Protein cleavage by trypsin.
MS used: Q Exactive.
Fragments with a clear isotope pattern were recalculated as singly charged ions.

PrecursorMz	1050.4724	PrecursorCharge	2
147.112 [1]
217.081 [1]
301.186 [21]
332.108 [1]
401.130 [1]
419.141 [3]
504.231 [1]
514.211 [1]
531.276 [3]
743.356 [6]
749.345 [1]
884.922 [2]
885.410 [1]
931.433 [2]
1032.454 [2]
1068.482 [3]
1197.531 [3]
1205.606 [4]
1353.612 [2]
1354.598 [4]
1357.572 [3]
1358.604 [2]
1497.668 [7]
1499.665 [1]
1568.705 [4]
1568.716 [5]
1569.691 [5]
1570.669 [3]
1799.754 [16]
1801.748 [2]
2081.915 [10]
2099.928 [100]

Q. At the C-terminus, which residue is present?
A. K, that is, lysine.

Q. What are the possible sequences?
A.
* SEDSIAGSGVEHSTPDTEPGK - very high

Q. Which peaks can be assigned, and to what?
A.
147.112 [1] y1
217.081 [1] b2
301.186 [21] y3
332.108 [1] b3
401.130 [1] b4-H2O
419.141 [3] b4
504.231 [1] unassigned
514.211 [1] b5-H2O
531.276 [3] y5
743.356 [6] y7
749.345 [1] y15^2+
884.922 [2] y18^2+
885.410 [1] b10-H2O
931.433 [2] y9
1032.454 [2] b11
1068.482 [3] y10
1197.531 [3] y11
1205.606 [4] unassigned
1353.612 [2] y13
1354.598 [4] unassigned
1357.572 [3] b14
1358.604 [2] unassigned
1497.668 [7] y15
1499.665 [1] unassigned
1568.705 [4] unassigned
1568.716 [5] y16
1569.691 [5] b16
1570.669 [3] unassigned
1799.754 [16] b18
1801.748 [2] unassigned
2081.915 [10] unassigned
2099.928 [100] precursor

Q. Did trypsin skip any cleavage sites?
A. Count: 0.

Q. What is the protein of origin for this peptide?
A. A-kinase anchor protein 12 (AKAP12, Q02952), residues 780 to 800.

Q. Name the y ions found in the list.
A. y1, y3, y5, y7, y9, y10, y11, y13, y15, y16 and y18.